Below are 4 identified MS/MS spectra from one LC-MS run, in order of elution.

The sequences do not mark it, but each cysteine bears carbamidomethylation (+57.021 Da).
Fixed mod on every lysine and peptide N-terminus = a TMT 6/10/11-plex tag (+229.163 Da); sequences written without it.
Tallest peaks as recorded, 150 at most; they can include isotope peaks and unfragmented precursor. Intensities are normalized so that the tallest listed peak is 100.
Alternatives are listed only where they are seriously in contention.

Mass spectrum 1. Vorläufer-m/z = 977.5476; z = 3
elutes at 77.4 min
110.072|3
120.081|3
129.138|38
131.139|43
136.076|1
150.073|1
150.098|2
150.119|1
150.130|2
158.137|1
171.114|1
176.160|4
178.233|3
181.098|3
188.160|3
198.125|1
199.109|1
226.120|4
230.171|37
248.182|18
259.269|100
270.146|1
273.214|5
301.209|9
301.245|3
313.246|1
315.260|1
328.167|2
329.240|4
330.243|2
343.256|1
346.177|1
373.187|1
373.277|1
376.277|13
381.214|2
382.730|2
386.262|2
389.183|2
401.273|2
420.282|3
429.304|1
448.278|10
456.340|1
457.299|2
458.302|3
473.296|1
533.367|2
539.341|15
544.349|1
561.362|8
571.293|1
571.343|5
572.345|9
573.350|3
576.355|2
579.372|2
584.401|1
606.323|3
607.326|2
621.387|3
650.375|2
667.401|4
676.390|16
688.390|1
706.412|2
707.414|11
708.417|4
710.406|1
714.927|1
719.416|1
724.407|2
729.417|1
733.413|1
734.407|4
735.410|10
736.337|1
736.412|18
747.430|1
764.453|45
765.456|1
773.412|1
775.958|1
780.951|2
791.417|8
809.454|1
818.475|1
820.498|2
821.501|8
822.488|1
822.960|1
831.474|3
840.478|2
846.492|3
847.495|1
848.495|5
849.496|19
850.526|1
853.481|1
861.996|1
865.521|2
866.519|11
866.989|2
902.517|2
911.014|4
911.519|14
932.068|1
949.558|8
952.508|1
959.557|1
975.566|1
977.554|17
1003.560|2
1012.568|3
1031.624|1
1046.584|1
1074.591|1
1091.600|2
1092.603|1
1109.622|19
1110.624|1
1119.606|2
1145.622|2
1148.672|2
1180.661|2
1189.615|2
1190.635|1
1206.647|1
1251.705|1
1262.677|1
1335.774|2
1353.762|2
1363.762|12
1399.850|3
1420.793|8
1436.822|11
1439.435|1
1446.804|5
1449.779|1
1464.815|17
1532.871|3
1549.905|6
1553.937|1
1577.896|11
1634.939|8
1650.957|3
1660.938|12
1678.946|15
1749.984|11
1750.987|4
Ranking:
1) AFLN[Deamidated]DKTNTITAAPTFPQYK with an M+1 precursor (0.90)
Chemical formula: C127[13C]12H216N27[15N]3O38
Calculated monoisotopic mass: 2928.6205 Da
Bond coverage: 18 of 19
From protein: Histidinol-phosphate aminotransferase (hisC, A3F3G3)
Order taken from the database: T7-N8
Marked peaks:
imm(F): 120.081
reporter: 129.138
reporter: 131.139
imm(Y): 136.076
int(PT-CO): 171.114
int(PT-H2O): 181.098
int(PQ-CO): 198.125
int(PT): 199.109
int(PQ): 226.120
cleaved tag: 230.171
int(APT): 270.146
a1: 273.214
b1: 301.209
int(PTF-H2O): 328.167
int(PTF): 346.177
int(FPQ): 373.187
y1: 376.277
y4++: 382.730
int(PQY): 389.183
a2: 420.282
b2: 448.278
int(DK): 473.296
a3: 533.367
y2: 539.341
b3: 561.362
int(PTFPQ): 571.293
y3-NH3: 650.375
y3: 667.401
b4: 676.390
int(DKTN): 688.390
y11++: 733.413
y4-NH3: 747.430
y4: 764.453
y4 isotope: 765.456
b5-H2O: 773.412
b5: 791.417
b12-NH3++: 866.989
b13++: 911.014
y5: 911.519
y6: 1012.568
b16-H2O++: 1074.591
y7: 1109.622
y7 isotope: 1110.624
b6: 1148.672
y8: 1180.661
y9: 1251.705
a8: 1335.774
b8: 1363.762
a9: 1436.822
b9-H2O: 1446.804
b9: 1464.815
a10: 1549.905
b10: 1577.896
a11: 1650.957
b11-H2O: 1660.938
b11: 1678.946
b12: 1749.984
b12 isotope: 1750.987

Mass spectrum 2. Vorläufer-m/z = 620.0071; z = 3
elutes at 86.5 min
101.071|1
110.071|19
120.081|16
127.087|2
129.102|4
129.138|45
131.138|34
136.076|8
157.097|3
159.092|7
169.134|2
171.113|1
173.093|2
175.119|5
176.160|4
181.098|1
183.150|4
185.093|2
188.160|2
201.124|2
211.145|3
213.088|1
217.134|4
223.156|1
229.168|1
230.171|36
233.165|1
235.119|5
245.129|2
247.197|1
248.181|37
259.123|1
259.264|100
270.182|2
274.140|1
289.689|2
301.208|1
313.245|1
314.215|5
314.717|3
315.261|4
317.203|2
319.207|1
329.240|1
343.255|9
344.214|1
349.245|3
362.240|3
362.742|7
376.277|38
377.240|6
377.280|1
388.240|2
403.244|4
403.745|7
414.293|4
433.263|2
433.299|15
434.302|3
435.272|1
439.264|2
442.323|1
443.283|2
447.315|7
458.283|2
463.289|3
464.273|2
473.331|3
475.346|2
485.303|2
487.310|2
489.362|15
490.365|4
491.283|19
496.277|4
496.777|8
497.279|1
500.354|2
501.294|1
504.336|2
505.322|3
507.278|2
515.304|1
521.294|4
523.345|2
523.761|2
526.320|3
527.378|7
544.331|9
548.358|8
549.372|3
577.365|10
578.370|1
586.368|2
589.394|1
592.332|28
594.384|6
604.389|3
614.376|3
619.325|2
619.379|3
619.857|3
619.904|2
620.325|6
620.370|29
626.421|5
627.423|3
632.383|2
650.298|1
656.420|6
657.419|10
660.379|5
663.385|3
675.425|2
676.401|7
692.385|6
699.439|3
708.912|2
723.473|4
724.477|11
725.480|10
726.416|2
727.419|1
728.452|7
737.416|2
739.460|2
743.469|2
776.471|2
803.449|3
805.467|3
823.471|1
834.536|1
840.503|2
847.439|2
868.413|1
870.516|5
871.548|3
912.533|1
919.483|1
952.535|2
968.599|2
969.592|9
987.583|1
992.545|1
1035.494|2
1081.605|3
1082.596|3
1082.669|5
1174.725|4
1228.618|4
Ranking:
1) LAIEM[Oxidation]GSSFGWGK with an M+1 precursor (0.99)
Chemical formula: C79[13C]8H135N17[15N]2O23S
Calculated monoisotopic mass: 1855.9908 Da
Bond coverage: 9 of 12
From protein: Transketolase (tkt, P45694)
Order taken from the database: G6-S8, G10-W11
Marked peaks:
imm(F): 120.081
reporter: 129.138
reporter: 131.138
imm(W): 159.092
cleaved tag: 230.171
a1: 315.261
b1: 343.255
y1: 376.277
y1 isotope: 377.280
b2: 414.293
y2: 433.299
y2 isotope: 434.302
b3: 527.378
b4: 656.420
b4 isotope: 657.419
y4: 676.401
b5-CH4SO: 739.460
b5: 803.449
y5: 823.471

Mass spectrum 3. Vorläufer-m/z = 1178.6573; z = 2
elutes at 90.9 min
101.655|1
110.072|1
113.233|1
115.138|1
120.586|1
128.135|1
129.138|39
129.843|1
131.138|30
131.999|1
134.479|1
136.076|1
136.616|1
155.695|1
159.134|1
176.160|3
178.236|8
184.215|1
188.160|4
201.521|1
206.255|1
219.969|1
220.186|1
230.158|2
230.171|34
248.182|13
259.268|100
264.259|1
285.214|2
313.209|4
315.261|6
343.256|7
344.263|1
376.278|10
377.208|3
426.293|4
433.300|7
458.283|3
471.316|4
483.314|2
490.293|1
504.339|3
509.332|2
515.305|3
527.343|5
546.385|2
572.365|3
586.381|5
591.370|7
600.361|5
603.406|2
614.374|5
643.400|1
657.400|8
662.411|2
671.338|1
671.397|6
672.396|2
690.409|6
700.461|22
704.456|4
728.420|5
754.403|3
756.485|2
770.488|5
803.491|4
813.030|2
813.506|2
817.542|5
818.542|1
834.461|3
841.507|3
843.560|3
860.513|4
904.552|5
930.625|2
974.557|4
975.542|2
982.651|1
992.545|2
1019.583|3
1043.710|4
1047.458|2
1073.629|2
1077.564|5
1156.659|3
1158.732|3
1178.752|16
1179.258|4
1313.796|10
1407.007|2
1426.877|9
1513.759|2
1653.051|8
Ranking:
1) M[Oxidation]LTYIGNVTVN[Deamidated]GFPGIGK (0.90)
Chemical formula: C102[13C]8H176N22[15N]2O30S
Calculated monoisotopic mass: 2355.2914 Da
Bond coverage: 10 of 17
From protein: Pyruvate carboxylase (pyc, Q9KWU4)
Order taken from the database: T3-Y4, I5-V10, G12-F13
Marked peaks:
reporter: 128.135
reporter: 129.138
reporter: 131.138
imm(Y): 136.076
cleaved tag: 230.171
y1: 376.278
b1: 377.208
b2-CH4SO: 426.293
y2: 433.300
b2: 490.293
b3-CH4SO: 527.343
y3: 546.385
y4-NH3: 586.381
y4: 603.406
b4-CH4SO: 690.409
y5: 700.461
b4: 754.403
b5-CH4SO: 803.491
b6-CH4SO: 860.513
y7: 904.552
b7-CH4SO: 974.557
y8: 1019.583
b8-CH4SO: 1073.629

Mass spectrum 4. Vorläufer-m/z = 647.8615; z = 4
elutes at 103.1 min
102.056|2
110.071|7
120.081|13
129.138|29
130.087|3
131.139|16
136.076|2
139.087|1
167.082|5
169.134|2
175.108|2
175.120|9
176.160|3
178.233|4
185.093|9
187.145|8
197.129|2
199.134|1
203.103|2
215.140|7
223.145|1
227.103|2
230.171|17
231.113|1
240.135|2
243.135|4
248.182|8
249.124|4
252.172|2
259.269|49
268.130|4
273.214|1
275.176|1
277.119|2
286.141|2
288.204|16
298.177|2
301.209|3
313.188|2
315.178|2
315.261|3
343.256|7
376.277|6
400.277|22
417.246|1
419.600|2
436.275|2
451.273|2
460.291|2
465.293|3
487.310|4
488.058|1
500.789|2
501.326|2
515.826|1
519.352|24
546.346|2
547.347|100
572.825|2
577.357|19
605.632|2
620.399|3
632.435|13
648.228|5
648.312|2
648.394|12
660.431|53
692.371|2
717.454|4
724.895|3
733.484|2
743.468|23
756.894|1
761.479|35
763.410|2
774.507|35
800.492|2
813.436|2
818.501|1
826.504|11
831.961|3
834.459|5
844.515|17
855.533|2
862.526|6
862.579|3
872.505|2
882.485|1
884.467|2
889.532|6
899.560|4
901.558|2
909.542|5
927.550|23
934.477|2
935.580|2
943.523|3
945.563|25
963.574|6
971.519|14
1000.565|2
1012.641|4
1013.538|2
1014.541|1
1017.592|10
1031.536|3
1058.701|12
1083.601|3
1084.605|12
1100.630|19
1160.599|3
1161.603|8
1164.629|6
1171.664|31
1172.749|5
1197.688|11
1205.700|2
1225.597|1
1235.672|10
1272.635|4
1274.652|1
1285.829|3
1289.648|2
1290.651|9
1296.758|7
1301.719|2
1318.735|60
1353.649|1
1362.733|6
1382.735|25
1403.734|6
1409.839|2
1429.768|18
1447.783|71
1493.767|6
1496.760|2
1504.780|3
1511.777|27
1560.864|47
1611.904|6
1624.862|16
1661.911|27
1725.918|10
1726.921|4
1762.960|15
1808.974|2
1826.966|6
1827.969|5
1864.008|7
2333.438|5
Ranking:
1) LGFITTTLEFAM[Oxidation]QDKELR with an M+1 precursor (0.99)
Chemical formula: C111[13C]8H193N25[15N]2O34S
Calculated monoisotopic mass: 2586.4133 Da
Bond coverage: 17 of 17
Order taken from the database: none
Marked peaks:
imm(E): 102.056
imm(F): 120.081
reporter: 129.138
reporter: 131.139
int(TT-CO): 175.108
y1: 175.120
int(TT-H2O): 185.093
int(IT-CO): 187.145
int(IT-H2O): 197.129
int(TT): 203.103
int(IT): 215.140
cleaved tag: 230.171
int(LE): 243.135
int(EF-CO): 249.124
int(EF): 277.119
y2: 288.204
a1: 315.261
b1: 343.256
b2: 400.277
y3: 417.246
int(KE): 487.310
y6-NH3++: 500.789
a3: 519.352
b3: 547.347
a4: 632.435
b4: 660.431
a5: 733.484
b5-H2O: 743.468
b5: 761.479
y4: 774.507
b6-H2O: 844.515
b6: 862.526
y5-NH3: 872.505
y5: 889.532
a7: 935.580
b7-H2O: 945.563
b7: 963.574
y6-NH3: 1000.565
y6: 1017.592
y7-CH4SO: 1100.630
y7: 1164.629
y8-CH4SO: 1171.664
b9: 1205.700
y8: 1235.672
y9-CH4SO: 1318.735
y9: 1382.735
y10-CH4SO: 1447.783
y10-H2O: 1493.767
y10: 1511.777
y11-CH4SO: 1560.864
y11: 1624.862
y12-CH4SO: 1661.911
y12: 1725.918
y12 isotope: 1726.921
y13-CH4SO: 1762.960
y13: 1826.966
y13 isotope: 1827.969
y14-CH4SO: 1864.008

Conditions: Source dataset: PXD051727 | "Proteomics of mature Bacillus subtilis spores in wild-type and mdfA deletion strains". The sample derives from Bacillus subtilis PY79. Sample conditions: strain: PY79; material: mature spores; extract: high pH reversed-phase peptide fraction; fraction: 7. Proteolysis: trypsin. Measured on Orbitrap Fusion.